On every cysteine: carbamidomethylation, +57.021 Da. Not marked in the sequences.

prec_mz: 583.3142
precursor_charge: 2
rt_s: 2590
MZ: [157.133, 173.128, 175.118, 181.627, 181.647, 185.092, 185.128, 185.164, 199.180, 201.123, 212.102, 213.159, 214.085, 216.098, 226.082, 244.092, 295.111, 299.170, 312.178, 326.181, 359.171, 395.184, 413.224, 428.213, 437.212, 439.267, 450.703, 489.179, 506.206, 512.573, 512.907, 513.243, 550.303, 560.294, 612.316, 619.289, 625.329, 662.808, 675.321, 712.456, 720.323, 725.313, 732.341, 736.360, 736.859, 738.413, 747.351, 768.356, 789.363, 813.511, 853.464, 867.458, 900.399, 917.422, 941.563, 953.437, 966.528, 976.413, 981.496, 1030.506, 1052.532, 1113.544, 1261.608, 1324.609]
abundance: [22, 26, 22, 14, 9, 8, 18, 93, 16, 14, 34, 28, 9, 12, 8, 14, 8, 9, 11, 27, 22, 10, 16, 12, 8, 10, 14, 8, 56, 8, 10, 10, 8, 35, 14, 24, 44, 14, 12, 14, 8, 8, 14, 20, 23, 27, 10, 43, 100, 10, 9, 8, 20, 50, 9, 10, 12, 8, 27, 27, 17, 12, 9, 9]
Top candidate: LANELGELHGL - confident, 99%
Modifications: none | Molecular formula: C51H84N14O17 | Error: -0.0 ppm | Matched intensity: 18% | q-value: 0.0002 | Protein: Ribosomal RNA-processing protein 1 (RRP1, P35178) | Position in protein: 65-75 | Taxon: Saccharomyces cerevisiae | Peptide ends: one end was not made by the enzyme | Residues whose order the peaks leave open: G6-E7, H9-L11
Identified fragments: {"157.133": "a2", "185.128": "b2", "299.170": "b3", "326.181": "y3", "428.213": "b4", "439.267": "y4", "625.329": "y6", "738.413": "y7", "867.458": "y8", "981.496": "y9", "1052.532": "y10"}

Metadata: This sample is of Saccharomyces cerevisiae origin. Experimental condition: strain: BY4741; material: isolated vacuoles; genotype: vps35 deletion; time: stationary phase. The protease used was trypsin. Precursors were fragmented using HCD; instrument: Orbitrap Eclipse.